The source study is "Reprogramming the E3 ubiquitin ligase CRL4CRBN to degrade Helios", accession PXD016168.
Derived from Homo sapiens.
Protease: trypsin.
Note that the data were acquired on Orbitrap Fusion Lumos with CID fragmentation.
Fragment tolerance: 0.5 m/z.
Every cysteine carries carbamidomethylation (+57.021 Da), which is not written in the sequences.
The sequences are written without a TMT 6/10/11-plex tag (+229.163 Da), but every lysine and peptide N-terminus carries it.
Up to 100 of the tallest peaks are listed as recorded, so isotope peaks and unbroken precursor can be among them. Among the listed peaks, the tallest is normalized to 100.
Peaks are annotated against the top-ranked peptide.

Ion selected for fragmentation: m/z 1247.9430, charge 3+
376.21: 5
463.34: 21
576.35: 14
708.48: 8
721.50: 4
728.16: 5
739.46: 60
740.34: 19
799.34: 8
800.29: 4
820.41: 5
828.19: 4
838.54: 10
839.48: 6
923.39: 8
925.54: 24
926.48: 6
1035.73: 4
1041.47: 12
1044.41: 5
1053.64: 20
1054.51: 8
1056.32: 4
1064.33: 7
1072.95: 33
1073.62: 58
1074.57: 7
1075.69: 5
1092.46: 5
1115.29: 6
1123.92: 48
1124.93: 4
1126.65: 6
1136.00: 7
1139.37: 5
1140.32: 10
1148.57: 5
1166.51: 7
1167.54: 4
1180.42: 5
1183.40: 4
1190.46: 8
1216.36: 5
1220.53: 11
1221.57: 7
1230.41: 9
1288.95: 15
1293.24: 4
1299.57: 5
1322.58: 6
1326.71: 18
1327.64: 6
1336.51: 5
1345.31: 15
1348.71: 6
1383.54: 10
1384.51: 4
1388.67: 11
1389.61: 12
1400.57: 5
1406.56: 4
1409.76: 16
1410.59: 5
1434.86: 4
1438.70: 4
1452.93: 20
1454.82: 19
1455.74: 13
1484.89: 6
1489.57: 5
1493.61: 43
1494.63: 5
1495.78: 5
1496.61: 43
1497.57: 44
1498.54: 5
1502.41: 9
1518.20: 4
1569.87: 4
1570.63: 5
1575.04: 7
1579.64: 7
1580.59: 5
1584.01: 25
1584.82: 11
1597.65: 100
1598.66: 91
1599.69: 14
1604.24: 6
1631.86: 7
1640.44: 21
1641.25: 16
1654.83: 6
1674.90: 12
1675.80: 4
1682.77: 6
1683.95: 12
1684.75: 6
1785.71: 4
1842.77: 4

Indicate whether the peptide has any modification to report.
No, none.

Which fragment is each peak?
376.21 = y1 | 463.34 = y2 | 576.35 = y3 | 708.48 = b4 | 721.50 = y4-18 | 739.46 = y4 | 740.34 = y4 iso1 | 820.41 = y5-18 | 838.54 = y5 | 839.48 = y5 iso1 | 923.39 = b6 | 925.54 = y6 | 926.48 = y6 iso1 | 1044.41 = b16^2 | 1053.64 = y7 | 1054.51 = y7 iso1 | 1072.95 = y16^2 | 1123.92 = y17^2 | 1139.37 = b8 | 1288.95 = b20^2 | 1326.71 = y9 | 1327.64 = y9 iso1 | 1345.31 = b21^2 | 1383.54 = b10 | 1384.51 = b10 iso1 | 1452.93 = b23^2 | 1454.82 = y10 | 1455.74 = y10 iso1 | 1496.61 = b11 | 1497.57 = b11 iso1 | 1502.41 = b24^2 | 1579.64 = b12-18 | 1580.59 = b12-18 iso1 | 1584.01 = b25^2 | 1597.65 = b12 | 1598.66 = b12 iso1 | 1640.44 = b26^2 | 1654.83 = y12 | 1674.90 = b27-18^2 | 1683.95 = b27^2

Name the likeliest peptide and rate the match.
AMFESQSEDELTPFDMSIQCIQSVYISK
Confidence in the match: very high
Other contenders: -

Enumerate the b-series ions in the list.
b4, b6, b8, b10, b11, b12, b16, b20, b21, b23, b24, b25, b26 and b27.

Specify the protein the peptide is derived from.
X-ray repair cross-complementing protein 6 (XRCC6, P12956), residues 47 to 74.